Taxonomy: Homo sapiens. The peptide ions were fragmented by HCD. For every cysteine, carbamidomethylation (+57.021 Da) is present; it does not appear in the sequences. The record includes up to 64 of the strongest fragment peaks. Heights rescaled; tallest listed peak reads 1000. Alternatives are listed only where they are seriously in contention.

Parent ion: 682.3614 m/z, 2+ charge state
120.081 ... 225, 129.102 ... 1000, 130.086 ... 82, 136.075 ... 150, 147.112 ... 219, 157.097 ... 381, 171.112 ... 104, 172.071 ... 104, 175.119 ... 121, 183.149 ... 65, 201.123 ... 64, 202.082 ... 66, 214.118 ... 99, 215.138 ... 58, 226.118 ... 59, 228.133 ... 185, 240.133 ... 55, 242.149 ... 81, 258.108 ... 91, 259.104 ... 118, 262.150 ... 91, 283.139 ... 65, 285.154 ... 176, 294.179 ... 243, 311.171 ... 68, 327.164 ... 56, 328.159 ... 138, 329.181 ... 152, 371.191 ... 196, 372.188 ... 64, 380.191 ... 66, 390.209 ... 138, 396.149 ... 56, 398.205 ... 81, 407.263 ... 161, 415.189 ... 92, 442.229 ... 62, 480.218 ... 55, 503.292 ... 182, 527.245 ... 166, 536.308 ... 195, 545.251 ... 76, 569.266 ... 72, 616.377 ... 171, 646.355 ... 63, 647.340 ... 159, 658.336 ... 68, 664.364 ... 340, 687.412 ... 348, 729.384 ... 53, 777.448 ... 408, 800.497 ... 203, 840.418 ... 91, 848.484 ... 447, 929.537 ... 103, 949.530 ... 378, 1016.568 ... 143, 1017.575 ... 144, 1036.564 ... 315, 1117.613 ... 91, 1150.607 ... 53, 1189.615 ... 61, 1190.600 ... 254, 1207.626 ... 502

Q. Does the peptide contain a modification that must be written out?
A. Yes, record carbamylation on the N-terminus.

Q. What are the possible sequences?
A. [+43.0058]-IGNSTAIQELFK (0.99)

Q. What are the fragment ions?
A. 120.081 = F immonium, 129.102 = a1, 130.086 = y1-NH3, 147.112 = y1, 157.097 = b1, 172.071 = internal GN, 202.082 = internal NS, 214.118 = b2, 242.149 = internal IQ, 258.108 = internal QE, 259.104 = internal GNS, 294.179 = y2, 328.159 = b3, 371.191 = internal IQE, 407.263 = y3, 415.189 = b4, 442.229 = internal AIQE, 536.308 = y4, 569.266 = b6-H2O, 646.355 = y5-H2O, 647.340 = y5-NH3, 664.364 = y5, 777.448 = y6, 848.484 = y7, 949.530 = y8, 1036.564 = y9, 1150.607 = y10, 1189.615 = y11-H2O, 1190.600 = y11-NH3, 1207.626 = y11

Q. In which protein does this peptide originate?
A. Tubulin beta-3 chain (TUBB3, Q13509), residues 368 to 379; the same sequence is also encoded elsewhere (other genes: 6).

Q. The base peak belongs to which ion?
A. The identity of the m/z 129.102 peak is a1: the first residue (I), charge 1+, minus CO.

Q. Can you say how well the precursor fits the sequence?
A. The calculated m/z equals 682.3644; accordingly, the error equals -4.5 ppm.

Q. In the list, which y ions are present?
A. y1, y2, y3, y4, y5, y6, y7, y8, y9, y10 and y11.